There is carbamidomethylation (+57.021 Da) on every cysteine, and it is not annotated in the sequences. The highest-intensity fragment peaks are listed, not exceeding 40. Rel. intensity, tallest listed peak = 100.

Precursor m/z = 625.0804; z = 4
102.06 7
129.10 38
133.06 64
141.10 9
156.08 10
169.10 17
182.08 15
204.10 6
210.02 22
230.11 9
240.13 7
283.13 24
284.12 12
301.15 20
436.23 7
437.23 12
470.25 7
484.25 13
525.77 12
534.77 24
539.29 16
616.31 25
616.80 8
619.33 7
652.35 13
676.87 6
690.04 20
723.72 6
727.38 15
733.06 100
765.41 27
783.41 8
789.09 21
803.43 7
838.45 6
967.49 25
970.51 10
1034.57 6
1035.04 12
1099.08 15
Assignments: 133.06 -> y1 +N, 204.10 -> y2 +A, 301.15 -> y3 +P, 619.33 -> b16^3+, 652.35 -> b17^3+ +V, 690.04 -> b18^3+ +L, 1099.08 -> b19^2+ +E, 733.06 -> b19^3+, 765.41 -> b20^3+ +P, 789.09 -> b21^3+ +A, 284.12 -> y3-NH3, 240.13 -> b2-H2O, 141.10 -> int(PA-CO), 169.10 -> int(PA), 102.06 -> imm(E)
Sequences that fit:
1) KEKSEKDLEQRRAAGEVLEPAN (prob. 90%)
Molecular formula: C104H177N33O38 | Monoisotopic mass: 2496.2932 Da | Precursor mass error: -0.3 ppm | Explained intensity: 50% | Bond coverage: 6 of 21 | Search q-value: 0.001 | From protein: V-type proton ATPase subunit D (ATP6V1D, Q9Y5K8) | Precursor neutral mass: 2496.292 Da | Peptide ends: one end was not made by the enzyme | Residues whose order the peaks leave open: K1-E16

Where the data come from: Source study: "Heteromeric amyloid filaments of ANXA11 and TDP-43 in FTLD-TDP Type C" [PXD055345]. Material from Homo sapiens was analysed. Experimental condition: material: prefrontal cortex, sarkosyl-insoluble filament extract; clinical group: FTLD-TDP type C; extract: sarkosyl-insoluble, chymotrypsin digest; fraction: 1. The protein sample was treated with chymotrypsin for digestion. Acquired on Q Exactive Plus with HCD.